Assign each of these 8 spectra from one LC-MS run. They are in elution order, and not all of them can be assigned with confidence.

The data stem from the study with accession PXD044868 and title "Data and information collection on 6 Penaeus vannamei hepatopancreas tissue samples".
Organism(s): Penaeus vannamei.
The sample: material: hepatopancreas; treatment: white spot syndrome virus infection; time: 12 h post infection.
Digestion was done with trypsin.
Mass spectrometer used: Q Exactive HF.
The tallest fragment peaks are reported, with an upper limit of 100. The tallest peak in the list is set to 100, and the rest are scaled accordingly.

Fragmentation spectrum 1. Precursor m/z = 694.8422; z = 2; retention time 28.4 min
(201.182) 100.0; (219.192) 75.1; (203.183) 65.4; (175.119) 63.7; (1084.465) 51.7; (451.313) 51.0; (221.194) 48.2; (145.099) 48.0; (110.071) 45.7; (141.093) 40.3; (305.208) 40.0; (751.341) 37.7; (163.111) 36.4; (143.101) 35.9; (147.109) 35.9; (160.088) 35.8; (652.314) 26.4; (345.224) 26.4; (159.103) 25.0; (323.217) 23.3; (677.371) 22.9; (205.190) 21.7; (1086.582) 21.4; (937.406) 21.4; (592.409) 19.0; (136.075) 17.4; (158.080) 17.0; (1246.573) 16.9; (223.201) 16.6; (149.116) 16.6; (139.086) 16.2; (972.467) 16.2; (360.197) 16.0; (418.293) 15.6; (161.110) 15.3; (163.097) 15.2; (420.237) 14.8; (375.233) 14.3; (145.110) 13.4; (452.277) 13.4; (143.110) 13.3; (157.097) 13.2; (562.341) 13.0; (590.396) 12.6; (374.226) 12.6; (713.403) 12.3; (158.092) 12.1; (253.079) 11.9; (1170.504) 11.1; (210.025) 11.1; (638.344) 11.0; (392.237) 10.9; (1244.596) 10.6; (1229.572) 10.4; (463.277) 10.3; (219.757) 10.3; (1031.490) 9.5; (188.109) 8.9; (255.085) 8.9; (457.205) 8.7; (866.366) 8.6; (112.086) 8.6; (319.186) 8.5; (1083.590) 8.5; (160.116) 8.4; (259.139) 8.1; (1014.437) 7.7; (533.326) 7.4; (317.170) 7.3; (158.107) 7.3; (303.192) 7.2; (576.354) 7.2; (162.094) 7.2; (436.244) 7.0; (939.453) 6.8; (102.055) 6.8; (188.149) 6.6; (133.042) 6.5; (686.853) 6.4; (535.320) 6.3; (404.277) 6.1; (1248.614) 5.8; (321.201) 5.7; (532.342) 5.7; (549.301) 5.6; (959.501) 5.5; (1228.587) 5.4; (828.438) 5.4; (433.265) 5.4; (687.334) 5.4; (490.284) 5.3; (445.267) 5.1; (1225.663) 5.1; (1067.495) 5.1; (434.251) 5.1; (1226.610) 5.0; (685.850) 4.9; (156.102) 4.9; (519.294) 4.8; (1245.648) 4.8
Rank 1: [iTRAQ8plex]-FADSC[Carbamidomethyl]EVTR, probability 0.65; other, probability 0.35
Annotated peaks:
  102.055 E immonium
  112.086 R-NH3 immonium
  133.042 C(cam) immonium
  158.092 y1-NH3
  175.119 y1
  259.139 y2-NH3
  375.233 y3
  452.277 b1
  638.344 b3
  751.341 y6
  866.366 y7
  937.406 y8
  1014.437 b6

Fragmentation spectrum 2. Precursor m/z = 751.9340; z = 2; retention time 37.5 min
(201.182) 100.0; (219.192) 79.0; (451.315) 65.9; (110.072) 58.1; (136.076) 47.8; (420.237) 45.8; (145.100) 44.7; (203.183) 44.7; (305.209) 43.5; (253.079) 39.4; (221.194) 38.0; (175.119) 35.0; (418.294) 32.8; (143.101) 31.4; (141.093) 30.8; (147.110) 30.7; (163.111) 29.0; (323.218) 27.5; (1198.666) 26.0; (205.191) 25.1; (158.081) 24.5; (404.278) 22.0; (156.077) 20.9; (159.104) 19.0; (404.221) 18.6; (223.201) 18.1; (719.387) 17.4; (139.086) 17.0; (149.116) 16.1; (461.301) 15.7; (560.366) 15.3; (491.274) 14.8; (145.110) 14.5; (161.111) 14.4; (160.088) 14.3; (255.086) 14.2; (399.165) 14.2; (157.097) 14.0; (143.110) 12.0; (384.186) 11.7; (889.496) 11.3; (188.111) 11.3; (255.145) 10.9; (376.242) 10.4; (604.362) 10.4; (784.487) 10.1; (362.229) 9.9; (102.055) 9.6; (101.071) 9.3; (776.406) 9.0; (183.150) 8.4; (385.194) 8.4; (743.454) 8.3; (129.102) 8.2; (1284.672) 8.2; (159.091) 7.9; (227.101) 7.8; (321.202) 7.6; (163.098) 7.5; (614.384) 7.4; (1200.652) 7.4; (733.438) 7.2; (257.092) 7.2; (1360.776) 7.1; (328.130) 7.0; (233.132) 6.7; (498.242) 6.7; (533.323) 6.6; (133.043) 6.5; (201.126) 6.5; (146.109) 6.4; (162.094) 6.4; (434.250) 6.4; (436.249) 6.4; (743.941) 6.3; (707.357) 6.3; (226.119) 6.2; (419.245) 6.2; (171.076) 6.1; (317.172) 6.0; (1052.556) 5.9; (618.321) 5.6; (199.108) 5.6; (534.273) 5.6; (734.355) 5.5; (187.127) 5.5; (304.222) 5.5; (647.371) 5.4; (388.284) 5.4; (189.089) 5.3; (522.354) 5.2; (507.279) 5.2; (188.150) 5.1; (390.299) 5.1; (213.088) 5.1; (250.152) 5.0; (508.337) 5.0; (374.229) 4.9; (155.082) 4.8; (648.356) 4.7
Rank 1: [iTRAQ8plex]-DALDGLYK[iTRAQ8plex], probability 0.99
Calculated monoisotopic mass: 1501.8602 Da
Bond coverage: 7 of 7
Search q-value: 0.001
From protein: Uncharacterized protein (C7M84_001777, A0A3R7PQK0)
Organism: Penaeus vannamei
Stretches of unproven order: none
Annotated peaks:
  136.076 Y immonium
  420.237 b1
  451.315 y1
  491.274 b2
  533.323 y7-H2O 2+
  604.362 b3
  614.384 y2
  719.387 b4
  776.406 b5
  784.487 y4
  889.496 b6
  1052.556 b7

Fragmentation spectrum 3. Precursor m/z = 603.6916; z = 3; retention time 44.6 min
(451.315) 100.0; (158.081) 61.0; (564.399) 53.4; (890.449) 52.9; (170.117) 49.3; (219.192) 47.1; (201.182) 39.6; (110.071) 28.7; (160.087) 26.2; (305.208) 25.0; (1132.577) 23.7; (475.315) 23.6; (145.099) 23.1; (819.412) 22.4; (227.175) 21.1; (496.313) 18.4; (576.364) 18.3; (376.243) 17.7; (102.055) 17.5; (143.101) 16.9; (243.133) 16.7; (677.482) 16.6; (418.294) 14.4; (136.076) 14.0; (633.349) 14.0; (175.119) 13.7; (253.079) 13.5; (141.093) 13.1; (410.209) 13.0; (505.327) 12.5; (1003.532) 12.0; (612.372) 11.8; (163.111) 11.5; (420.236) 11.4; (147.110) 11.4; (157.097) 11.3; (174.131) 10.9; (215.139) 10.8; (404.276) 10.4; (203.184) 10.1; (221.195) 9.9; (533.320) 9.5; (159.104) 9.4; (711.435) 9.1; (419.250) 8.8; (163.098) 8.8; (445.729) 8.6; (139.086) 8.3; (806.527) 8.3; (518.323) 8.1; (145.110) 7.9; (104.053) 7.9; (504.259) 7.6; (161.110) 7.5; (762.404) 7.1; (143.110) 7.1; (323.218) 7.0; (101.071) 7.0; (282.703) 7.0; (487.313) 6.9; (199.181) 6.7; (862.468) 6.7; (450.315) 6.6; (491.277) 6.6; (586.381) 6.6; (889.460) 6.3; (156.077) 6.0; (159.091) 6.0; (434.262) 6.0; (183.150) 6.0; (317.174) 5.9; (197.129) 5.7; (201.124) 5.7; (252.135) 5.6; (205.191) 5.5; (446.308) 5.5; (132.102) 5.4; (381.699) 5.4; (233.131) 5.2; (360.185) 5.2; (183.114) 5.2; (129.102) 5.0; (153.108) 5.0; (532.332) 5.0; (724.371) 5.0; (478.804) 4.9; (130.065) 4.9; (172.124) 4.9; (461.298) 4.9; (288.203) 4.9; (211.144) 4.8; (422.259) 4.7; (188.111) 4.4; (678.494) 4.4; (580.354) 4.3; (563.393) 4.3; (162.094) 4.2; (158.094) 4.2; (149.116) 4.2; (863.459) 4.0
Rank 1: [iTRAQ8plex]-NVN[Deamidated]EGALEILK[iTRAQ8plex], probability 0.85; [iTRAQ8plex]-N[Deamidated]VNEGALEILK[iTRAQ8plex], probability 0.15
The doubt is over which residue is modified.
Calculated monoisotopic mass: 1808.0505 Da
Bond coverage: 9 of 10
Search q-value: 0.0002
Stretches of unproven order: E4-G5
Annotated peaks, assuming the first:
  102.055 E immonium
  282.703 y2 2+
  419.250 b1
  451.315 y1
  487.313 y6-NH3 2+
  518.323 b2
  564.399 y2
  633.349 b3
  677.482 y3
  806.527 y4
  819.412 b5
  890.449 b6
  1003.532 b7
  1132.577 b8

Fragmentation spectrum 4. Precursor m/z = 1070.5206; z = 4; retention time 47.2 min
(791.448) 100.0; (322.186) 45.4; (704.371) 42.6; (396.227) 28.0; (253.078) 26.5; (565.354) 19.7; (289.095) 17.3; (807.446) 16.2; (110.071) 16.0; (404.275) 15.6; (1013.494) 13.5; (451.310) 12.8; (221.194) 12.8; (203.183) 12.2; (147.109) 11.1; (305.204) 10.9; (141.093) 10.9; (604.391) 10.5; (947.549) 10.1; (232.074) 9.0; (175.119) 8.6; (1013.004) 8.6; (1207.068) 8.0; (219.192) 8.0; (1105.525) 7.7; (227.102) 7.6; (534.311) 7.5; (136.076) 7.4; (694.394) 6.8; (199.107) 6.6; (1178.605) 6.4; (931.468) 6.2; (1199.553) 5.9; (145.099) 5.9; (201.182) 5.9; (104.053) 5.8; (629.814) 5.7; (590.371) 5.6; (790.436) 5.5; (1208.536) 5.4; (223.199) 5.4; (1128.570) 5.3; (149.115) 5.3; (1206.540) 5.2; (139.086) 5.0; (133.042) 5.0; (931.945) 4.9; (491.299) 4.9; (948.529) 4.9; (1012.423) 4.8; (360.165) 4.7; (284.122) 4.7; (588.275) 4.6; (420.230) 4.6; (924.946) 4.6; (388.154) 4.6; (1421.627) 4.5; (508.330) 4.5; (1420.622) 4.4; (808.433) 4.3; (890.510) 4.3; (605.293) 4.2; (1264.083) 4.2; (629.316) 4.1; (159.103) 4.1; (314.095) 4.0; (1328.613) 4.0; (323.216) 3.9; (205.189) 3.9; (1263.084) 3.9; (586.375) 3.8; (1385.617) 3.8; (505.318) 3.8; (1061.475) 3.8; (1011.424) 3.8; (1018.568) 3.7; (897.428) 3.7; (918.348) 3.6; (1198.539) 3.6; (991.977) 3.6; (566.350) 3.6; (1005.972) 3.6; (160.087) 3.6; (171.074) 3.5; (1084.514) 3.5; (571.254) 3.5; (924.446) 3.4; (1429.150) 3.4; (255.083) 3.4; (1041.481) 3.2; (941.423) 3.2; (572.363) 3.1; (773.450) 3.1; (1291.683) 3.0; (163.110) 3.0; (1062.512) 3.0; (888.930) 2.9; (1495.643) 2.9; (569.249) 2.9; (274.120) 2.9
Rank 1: [iTRAQ8plex]-VTVPIVSDDEC[Carbamidomethyl]RDAYGQSDIEDSMIC[Carbamidomethyl]AGVPEGGK[iTRAQ8plex] isolated at M+1, probability 0.90
Calculated monoisotopic mass: 4277.0388 Da
Bond coverage: 19 of 33
Stretches of unproven order: P4-A14, S18-D19, E21-M24
Annotated peaks:
  104.053 M immonium
  133.042 C(cam) immonium
  136.076 Y immonium
  284.122 internal PEG
  289.095 internal C[Carbamidomethyl]AG
  396.227 y5 2+
  404.275 b1
  451.310 y1
  491.299 y2-NH3
  505.318 b2
  508.330 y2
  565.354 y3
  586.375 b3-H2O
  604.391 b3
  694.394 y4
  773.450 y5-H2O
  791.448 y5
  890.510 y6
  924.946 y15-H2O 2+
  931.468 b14 2+
  947.549 y7
  1013.004 b15 2+
  1018.568 y8
  1041.481 b16 2+
  1105.525 b17 2+
  1178.605 y9
  1206.540 b19 2+
  1263.084 b20 2+
  1291.683 y10

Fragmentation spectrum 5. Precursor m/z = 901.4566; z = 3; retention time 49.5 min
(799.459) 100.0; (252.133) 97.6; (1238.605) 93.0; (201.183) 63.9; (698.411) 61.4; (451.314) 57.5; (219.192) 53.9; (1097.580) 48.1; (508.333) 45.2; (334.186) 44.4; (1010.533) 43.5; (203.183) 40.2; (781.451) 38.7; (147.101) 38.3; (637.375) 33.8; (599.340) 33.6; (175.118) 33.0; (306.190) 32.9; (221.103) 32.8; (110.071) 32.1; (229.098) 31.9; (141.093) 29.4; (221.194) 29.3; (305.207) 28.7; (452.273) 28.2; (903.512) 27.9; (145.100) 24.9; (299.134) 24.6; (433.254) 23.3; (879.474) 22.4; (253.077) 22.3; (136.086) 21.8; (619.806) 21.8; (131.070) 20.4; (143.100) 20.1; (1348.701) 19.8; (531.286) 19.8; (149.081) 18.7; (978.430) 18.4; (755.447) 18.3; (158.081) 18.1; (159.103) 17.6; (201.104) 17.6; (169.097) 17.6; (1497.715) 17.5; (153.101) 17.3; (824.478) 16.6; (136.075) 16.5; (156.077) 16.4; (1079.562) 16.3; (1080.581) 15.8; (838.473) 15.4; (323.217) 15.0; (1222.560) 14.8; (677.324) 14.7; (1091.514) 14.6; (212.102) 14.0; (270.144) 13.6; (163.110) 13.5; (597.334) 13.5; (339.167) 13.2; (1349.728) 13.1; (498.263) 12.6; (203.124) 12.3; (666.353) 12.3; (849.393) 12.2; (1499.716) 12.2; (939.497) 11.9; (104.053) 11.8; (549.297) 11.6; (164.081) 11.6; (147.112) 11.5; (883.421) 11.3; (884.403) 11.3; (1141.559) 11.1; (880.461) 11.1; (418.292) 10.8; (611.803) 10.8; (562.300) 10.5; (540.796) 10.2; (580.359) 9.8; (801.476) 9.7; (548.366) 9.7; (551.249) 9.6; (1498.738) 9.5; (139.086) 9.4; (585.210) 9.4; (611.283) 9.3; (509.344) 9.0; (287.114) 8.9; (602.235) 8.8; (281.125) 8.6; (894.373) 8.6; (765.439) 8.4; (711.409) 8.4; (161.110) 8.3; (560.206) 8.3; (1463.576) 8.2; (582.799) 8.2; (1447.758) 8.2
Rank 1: [iTRAQ8plex]-FFVTP[Oxidation]N[Ammonia-loss]SPATVPMMNQEGK[iTRAQ8plex], probability 0.15; [iTRAQ8plex]-FFVTPN[Ammonia-loss]SP[Oxidation]ATVPMMNQEGK[iTRAQ8plex], probability 0.15; [iTRAQ8plex]-FFVTPNSPATVPM[Oxidation]MN[Ammonia-loss]QEGK[iTRAQ8plex], probability 0.10; other, probability 0.60
The doubt is over which residue is modified.
Annotated peaks, assuming the first:
  104.053 M immonium
  252.133 internal PAT-H2O
  270.144 internal PAT
  305.207 cleaved tag
  451.314 y1
  452.273 b1
  508.333 y2
  599.340 b2
  602.235 internal PMMNQ
  619.806 y8 2+
  637.375 y3
  698.411 b3
  765.439 y4
  781.451 b4-H2O
  799.459 b4
  879.474 y5
  1141.559 y7
  1238.605 y8

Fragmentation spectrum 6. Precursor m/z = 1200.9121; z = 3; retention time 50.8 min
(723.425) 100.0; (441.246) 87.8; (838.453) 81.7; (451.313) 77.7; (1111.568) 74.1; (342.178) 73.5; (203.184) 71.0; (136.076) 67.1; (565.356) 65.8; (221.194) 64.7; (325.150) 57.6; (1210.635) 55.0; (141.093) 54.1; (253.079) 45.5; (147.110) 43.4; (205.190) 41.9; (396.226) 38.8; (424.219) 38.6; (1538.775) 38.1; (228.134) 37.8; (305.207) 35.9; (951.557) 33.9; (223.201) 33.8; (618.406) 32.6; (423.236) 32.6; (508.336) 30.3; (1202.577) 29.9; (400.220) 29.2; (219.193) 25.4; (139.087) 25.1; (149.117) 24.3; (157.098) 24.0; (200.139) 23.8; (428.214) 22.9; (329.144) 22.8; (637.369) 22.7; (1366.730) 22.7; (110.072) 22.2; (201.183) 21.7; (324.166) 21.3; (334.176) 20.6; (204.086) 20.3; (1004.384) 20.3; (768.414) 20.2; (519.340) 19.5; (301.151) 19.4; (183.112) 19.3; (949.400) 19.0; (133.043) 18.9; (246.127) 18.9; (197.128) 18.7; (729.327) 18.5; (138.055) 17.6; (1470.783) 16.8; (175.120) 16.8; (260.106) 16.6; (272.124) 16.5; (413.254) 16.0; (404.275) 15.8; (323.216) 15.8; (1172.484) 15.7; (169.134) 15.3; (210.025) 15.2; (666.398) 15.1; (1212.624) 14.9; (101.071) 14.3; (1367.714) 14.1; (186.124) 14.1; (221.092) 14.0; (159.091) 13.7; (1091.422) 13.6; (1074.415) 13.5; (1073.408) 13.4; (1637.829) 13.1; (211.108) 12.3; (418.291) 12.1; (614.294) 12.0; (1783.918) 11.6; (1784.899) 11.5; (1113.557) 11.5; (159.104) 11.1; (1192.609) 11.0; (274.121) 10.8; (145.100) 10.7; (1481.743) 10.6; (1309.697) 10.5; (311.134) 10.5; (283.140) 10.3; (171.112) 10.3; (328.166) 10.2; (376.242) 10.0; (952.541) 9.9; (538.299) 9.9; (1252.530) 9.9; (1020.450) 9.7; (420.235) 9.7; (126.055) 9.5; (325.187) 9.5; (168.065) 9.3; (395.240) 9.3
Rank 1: QVNVPVMTNADC[Carbamidomethyl]DSVYGIVGDGVVC[Carbamidomethyl]IDGTGGK[iTRAQ8plex], probability 0.99
Calculated monoisotopic mass: 3599.7213 Da
Bond coverage: 20 of 31
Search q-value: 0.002
From protein: Chymotrypsin BI (Q00871)
Organism: Penaeus vannamei
Stretches of unproven order: Q1-V2, T8-I18
Annotated peaks:
  101.071 a1
  133.043 C(cam) immonium
  136.076 Y immonium
  157.098 internal VG
  169.134 internal VP-CO
  171.112 internal GI
  197.128 internal VP
  200.139 a2
  211.108 b2-NH3
  221.092 internal YG
  228.134 b2
  246.127 internal C[Carbamidomethyl]I-CO
  260.106 internal VC[Carbamidomethyl]
  272.124 internal VGD
  274.121 internal C[Carbamidomethyl]I
  324.166 b3-H2O
  325.150 b3-NH3
  328.166 internal PVM
  329.144 internal VGDG
  334.176 internal YGI
  342.178 b3
  423.236 b4-H2O
  424.219 b4-NH3
  441.246 b4
  451.313 y1
  508.336 y2
  538.299 b5
  565.356 y3
  614.294 internal PVMTNA
  637.369 b6
  666.398 y4
  723.425 y5
  768.414 b7
  838.453 y6
  951.557 y7
  1111.568 y8
  1192.609 y9-H2O
  1210.635 y9
  1309.697 y10
  1366.730 y11
  1481.743 y12
  1538.775 y13
  1637.829 y14

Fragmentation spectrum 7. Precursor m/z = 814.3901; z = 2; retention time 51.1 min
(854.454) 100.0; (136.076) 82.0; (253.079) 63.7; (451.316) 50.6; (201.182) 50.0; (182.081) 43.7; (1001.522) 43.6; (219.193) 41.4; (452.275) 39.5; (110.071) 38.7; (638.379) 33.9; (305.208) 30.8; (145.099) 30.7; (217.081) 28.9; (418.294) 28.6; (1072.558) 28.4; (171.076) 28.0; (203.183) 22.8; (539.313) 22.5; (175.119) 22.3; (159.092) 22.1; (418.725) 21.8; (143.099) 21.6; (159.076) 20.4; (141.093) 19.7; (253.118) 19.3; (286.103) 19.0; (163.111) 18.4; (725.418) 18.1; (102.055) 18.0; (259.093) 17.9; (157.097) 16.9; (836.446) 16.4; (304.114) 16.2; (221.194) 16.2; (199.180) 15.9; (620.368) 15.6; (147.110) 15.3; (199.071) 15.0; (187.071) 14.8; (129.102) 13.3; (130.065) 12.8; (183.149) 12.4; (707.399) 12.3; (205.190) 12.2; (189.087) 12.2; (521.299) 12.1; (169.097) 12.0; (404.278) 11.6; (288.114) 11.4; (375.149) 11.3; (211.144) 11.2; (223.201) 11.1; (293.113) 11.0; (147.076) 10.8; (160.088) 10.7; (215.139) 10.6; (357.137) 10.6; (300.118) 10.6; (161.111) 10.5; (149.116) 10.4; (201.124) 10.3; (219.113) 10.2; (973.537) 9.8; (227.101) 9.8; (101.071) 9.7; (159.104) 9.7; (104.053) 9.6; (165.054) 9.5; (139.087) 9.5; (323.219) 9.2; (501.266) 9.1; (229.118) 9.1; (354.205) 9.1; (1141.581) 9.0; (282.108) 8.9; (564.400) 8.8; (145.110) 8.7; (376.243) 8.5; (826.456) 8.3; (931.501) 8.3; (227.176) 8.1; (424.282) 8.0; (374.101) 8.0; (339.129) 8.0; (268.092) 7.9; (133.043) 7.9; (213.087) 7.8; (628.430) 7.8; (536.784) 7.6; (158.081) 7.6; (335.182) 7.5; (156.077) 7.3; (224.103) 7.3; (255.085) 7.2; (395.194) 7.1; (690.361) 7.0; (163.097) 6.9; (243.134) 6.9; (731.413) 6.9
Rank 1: [iTRAQ8plex]-FSVSEFASTDAY, probability 0.99
Calculated monoisotopic mass: 1626.7720 Da
Bond coverage: 9 of 11
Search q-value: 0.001
From protein: Neural-cadherin (C7M84_013360, A0A3R7PEK9)
Organism: Penaeus vannamei
Stretches of unproven order: S8-D10
Annotated peaks:
  102.055 E immonium
  136.076 Y immonium
  182.081 y1
  253.118 y2
  286.103 internal STD-H2O
  304.114 internal STD
  375.149 internal ASTD
  424.282 a1
  452.275 b1
  521.299 b2-H2O
  539.313 b2
  620.368 b3-H2O
  638.379 b3
  707.399 b4-H2O
  725.418 b4
  826.456 a5
  836.446 b5-H2O
  854.454 b5
  1001.522 b6
  1072.558 b7
  1141.581 b8-H2O

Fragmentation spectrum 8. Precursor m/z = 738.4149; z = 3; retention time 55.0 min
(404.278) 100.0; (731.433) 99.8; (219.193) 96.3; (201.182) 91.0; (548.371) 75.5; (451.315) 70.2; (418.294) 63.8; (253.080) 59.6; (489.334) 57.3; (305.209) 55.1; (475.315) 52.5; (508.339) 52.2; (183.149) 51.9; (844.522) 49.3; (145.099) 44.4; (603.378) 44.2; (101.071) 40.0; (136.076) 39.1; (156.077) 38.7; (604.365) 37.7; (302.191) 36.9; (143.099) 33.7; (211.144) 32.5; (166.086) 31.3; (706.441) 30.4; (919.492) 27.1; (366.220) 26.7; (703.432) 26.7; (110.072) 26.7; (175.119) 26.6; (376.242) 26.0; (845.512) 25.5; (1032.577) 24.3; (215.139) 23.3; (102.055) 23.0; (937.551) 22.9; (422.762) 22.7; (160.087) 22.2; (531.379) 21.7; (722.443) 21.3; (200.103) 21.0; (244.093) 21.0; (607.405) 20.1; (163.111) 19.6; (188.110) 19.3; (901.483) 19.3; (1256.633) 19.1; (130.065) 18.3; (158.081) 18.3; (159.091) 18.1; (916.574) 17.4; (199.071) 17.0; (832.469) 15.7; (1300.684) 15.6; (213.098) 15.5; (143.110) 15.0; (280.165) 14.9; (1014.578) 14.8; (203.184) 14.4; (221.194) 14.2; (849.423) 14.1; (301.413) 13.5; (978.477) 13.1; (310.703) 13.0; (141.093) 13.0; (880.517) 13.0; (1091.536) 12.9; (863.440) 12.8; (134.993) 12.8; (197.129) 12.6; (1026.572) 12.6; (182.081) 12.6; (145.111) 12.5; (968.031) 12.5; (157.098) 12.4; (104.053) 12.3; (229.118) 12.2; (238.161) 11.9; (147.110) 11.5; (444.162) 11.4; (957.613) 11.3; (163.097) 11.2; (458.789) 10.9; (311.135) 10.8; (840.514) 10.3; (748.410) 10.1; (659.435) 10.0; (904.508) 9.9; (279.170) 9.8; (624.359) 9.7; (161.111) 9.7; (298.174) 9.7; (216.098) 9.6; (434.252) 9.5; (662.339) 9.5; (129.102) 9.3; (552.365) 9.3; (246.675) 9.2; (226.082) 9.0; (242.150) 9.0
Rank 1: [iTRAQ8plex]-VAQQLLDDGEK[iTRAQ8plex]ELF, probability 0.99
Calculated monoisotopic mass: 2212.2201 Da
Bond coverage: 10 of 13
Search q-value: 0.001
From protein: NADH dehydrogenase [ubiquinone] 1 beta subcomplex subunit 9 (C7M84_020299, A0A423SCJ5)
Organism: Penaeus vannamei
Stretches of unproven order: G9-E10, K11-E12
Annotated peaks:
  101.071 Q immonium
  102.055 E immonium
  166.086 y1
  279.170 y2
  404.278 b1
  475.315 b2
  603.378 b3
  731.433 b4
  840.514 y4
  844.522 b5
  957.613 b6
  968.031 b12 2+
  1026.572 y6
  1256.633 y8